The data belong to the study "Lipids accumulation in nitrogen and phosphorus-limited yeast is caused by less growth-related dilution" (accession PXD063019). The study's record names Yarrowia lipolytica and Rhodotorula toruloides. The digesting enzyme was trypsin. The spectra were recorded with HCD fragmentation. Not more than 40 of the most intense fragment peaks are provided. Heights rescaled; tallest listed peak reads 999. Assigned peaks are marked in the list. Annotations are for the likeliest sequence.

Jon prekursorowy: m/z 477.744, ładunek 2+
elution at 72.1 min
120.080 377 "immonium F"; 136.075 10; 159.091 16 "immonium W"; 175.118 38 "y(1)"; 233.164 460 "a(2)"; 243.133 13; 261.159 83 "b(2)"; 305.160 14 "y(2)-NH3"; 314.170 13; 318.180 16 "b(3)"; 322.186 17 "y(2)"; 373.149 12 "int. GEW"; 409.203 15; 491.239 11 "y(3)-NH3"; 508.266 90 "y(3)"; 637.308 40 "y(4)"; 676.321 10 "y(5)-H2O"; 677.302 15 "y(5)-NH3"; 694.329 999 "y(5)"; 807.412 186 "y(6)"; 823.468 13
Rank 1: FLGEWFR
Confidence: very strong, 99%
Lower-ranked matches: -
Elemental formula: C48H63N11O10
Bonds covered: 6 of 6
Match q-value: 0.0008
Order not shown by the fragments: none